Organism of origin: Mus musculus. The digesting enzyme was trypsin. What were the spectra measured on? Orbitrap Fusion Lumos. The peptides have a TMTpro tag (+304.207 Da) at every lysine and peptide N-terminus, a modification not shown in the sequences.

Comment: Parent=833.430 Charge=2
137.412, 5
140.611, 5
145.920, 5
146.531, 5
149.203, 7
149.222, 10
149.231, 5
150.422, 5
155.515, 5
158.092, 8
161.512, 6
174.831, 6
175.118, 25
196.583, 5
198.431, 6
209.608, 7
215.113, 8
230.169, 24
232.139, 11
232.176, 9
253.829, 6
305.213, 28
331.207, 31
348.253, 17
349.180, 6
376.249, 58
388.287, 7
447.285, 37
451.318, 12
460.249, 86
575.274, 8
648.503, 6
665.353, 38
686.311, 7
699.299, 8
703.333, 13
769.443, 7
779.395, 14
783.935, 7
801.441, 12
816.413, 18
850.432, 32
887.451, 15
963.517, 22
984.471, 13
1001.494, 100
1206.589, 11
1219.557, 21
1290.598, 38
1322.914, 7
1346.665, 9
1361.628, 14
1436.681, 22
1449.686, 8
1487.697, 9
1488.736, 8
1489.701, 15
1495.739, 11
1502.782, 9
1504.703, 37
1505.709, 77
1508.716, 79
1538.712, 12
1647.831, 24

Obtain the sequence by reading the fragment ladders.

Since the precursor at m/z 833.430 has charge 2+, its neutral mass is 1664.845 Da.

y ladder from the C-terminus, baseline water + proton = 19.018:
y1 175.118: +156.100 = R
y2 232.139: +57.021 = G
y3 331.207: +99.068 = V
y4 460.249: +129.042 = E
y5 575.274: +115.025 = D
y6 703.333: +128.059 = Q
y7 816.413: +113.080 = L/I
y8 887.451: +71.038 = A
y9 1001.494: +114.043 = N
y? 1219.557: +218.063 = a gap consistent with A + M(+15.99), or M + S
y? 1290.598: +71.041 = A
Remaining mass between the last y ion and MH+: 375.25 = A with the terminal +304.21

b ladder, read from the N-terminal end, beginning with a proton (1.007):
b1 376.249: +375.242 = A with the terminal +304.21
b2 447.285: +71.036 = A
b? 665.353: +218.068 = a gap consistent with A + M(+15.99), or M + S
b? 779.395: +114.042 = N
b? 850.432: +71.037 = A
b? 963.517: +113.085 = L/I
b? 1206.589: +243.072 = a gap consistent with D + Q, or E + N

Sequence with mass gaps: AA(218.068 Da)NALQDEVGR. Mass does not tell L from I, so L stands for either.

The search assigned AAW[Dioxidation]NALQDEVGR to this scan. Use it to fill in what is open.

218.068 Da is W[Dioxidation], whose residues add up to 218.069.
Whole peptide: calculated 1664.844 Da, measured 1664.845.

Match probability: 0.90
Explained peaks: 158.092 (y(1)-NH3) | 175.118 (y(1)) | 215.113 (y(2)-NH3) | 232.139 (y(2)) | 305.213 (cleaved tag) | 331.207 (y(3)) | 348.253 (a(1)) | 376.249 (b(1)) | 447.285 (b(2)) | 460.249 (y(4)) | 575.274 (y(5)) | 665.353 (b(3)) | 686.311 (y(6)-NH3) | 703.333 (y(6)) | 779.395 (b(4)) | 816.413 (y(7)) | 850.432 (b(5)) | 887.451 (y(8)) | 963.517 (b(6)) | 984.471 (y(9)-NH3) | 1001.494 (y(9)) | 1206.589 (b(8)) | 1219.557 (y(10)) | 1290.598 (y(11))